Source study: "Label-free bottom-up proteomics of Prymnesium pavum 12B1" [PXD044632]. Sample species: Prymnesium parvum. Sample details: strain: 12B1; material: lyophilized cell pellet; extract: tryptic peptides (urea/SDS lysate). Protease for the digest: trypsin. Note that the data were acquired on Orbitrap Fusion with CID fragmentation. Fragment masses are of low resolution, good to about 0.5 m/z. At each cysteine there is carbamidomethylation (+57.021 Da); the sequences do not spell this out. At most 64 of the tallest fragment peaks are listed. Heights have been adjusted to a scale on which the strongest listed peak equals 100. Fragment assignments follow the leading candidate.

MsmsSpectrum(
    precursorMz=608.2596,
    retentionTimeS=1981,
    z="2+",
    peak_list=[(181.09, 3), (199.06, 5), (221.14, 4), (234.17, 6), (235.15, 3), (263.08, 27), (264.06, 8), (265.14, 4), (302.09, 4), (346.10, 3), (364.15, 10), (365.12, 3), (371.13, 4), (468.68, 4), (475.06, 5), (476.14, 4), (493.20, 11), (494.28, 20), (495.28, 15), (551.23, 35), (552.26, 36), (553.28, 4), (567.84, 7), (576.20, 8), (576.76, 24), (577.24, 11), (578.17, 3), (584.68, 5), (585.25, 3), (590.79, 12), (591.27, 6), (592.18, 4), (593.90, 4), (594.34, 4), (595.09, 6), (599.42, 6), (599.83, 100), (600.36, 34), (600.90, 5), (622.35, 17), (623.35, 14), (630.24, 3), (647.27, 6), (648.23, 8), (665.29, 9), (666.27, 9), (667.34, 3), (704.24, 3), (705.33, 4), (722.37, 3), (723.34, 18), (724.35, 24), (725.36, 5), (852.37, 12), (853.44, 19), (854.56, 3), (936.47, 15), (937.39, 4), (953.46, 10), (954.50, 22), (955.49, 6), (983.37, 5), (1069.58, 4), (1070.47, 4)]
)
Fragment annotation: y2 234.17, b2 263.08, b3-H2O 346.10, b3 364.15, b3 M+1 365.12, b4-H2O 475.06, b4 493.20, y4 494.28, y5 551.23, b5-H2O 576.20, b5 594.34, y6 622.35, b6-H2O 647.27, b6 665.29, b7-H2O 704.24, y7-H2O 705.33, b7 722.37, y7 723.34, y8 852.37, y9-NH3 936.47, y9-NH3 M+1 937.39, y9 953.46
Best candidate: M[Oxidation]DTETAGPYSK
Probability: 99%
Modified residues: oxidation on M1; Molecular formula: C50H78N12O21S; Theoretical neutral mass: 1214.5125 Da; Precursor mass error: -6.5 ppm; Backbone bonds with an ion: 7 of 10; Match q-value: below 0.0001; From protein: Tr-type G domain-containing protein (AB1Y20_019518, A0AB34JRC3); Taxon: Prymnesium parvum; Precursor neutral mass: 1214.505 Da; Order not fixed by the main ion series: M1-D2, P8-Y9, S10-K11